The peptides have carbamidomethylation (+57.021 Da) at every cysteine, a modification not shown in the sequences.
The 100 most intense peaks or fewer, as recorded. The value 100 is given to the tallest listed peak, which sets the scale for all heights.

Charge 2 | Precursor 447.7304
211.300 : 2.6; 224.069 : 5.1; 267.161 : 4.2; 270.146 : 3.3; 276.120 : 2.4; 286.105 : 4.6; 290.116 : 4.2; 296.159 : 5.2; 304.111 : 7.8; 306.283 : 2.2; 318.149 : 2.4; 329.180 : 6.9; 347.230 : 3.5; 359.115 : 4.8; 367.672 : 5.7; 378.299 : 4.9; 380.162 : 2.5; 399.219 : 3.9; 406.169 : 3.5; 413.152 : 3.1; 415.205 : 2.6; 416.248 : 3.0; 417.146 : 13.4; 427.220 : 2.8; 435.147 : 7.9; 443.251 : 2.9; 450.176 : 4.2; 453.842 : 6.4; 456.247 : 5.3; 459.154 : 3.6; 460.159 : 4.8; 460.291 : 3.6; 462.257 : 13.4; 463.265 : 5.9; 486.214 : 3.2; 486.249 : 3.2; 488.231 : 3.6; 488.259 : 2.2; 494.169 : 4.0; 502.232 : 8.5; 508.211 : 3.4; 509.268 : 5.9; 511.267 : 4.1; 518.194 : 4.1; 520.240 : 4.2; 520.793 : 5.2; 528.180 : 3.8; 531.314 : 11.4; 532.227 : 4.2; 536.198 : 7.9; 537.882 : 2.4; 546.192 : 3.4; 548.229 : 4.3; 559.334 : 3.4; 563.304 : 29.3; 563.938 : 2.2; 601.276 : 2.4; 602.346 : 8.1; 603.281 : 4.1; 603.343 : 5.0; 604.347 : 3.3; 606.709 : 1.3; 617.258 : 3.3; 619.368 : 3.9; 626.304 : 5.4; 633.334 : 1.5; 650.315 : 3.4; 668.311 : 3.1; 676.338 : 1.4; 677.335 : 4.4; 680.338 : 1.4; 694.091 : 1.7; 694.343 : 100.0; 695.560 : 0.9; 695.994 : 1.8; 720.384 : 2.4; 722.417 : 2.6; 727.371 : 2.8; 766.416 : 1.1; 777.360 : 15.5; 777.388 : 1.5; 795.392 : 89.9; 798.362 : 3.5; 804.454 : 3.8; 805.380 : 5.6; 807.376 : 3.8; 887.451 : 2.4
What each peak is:
m/z 347.230: y3+ +SIK
m/z 462.257: y4+ +D
m/z 563.304: y5+ +T
m/z 694.343: y6+ +M
m/z 795.392: y7+ +T
m/z 676.338: y6-H2O+
m/z 777.388: y7-H2O+
m/z 415.205: b4-H2O+
m/z 617.258: b6-H2O+
m/z 463.265: y4+ 13C
Putative peptide: VTMTDSIK
Estimated confidence: good
Alternatives: none
Mods: none; Formula: C37H67N9O14S; Error: -7.3 ppm; Intensity explained: 43%; Organism: Flavobacterium johnsoniae; Measured neutral mass: 893.446 Da; Residues the ladder does not order: S6-K8

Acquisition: organism=Flavobacterium johnsoniae. Recorded for this sample: medium: CYE medium. Enzyme used for proteolysis: trypsin. What were the spectra measured on? timsTOF Pro.